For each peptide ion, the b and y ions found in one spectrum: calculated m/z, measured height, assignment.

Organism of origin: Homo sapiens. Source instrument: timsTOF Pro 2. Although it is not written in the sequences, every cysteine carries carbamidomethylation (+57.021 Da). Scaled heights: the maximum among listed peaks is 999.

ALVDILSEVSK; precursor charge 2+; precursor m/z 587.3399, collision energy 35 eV
549.288 999 y5
662.372 312 y6
775.456 801 y7
890.483 364 y8
989.551 239 y9

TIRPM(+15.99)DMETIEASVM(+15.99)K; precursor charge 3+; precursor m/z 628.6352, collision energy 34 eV
294.148 336 y2
365.681 303 b6++
371.240 752 b3
393.217 40 y3
397.210 66 y7++
431.202 310 b7++
447.734 336 y8++
480.249 148 y4
495.723 257 b8++
546.247 910 b9++
551.286 795 y5
602.789 386 b10++
615.328 270 b5
667.310 175 b11++
680.328 999 y6
730.355 524 b6
757.333 214 y13++
793.412 122 y7
835.383 293 y14++
861.396 399 b7
891.925 115 y15++
894.460 580 y8
990.438 277 b8
1023.503 402 y9
1091.486 353 b9
1204.570 145 b10
1269.570 125 y11
1404.650 191 b12

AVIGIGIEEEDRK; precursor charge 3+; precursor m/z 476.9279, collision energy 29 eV
303.214 539 y2
341.218 402 b4
403.188 590 y6++
418.241 454 y3
488.241 772 y8++
511.324 837 b6
544.783 493 y9++
547.283 266 y4
573.293 999 y10++
629.836 590 y11++
676.326 460 y5
805.369 843 y6
918.453 863 y7
975.474 539 y8
1088.558 143 y9
1145.580 363 y10

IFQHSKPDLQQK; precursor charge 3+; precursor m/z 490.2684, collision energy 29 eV
275.171 466 y2
364.701 654 y6++
403.230 631 y3
472.264 759 y8++
477.246 691 b8++
516.314 563 y4
526.277 458 b4
533.788 315 b9++
540.793 999 y9++
597.817 759 b10++
604.823 939 y10++
613.309 616 b5
631.341 488 y5
678.357 593 y11++
728.394 593 y6
741.404 360 b6
856.489 428 y7
943.521 353 y8
953.484 330 b8
1080.580 195 y9

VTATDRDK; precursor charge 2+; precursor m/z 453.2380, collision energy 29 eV
272.160 372 b3
373.208 614 b4
418.241 999 y3
533.268 366 y4
634.315 920 y5
705.353 536 y6
759.363 457 b7
806.400 333 y7

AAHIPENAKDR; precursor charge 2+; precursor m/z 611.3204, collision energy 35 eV
280.140 999 b3
393.224 532 b4
418.241 452 y3
804.400 73 b8
829.416 868 y7
942.500 430 y8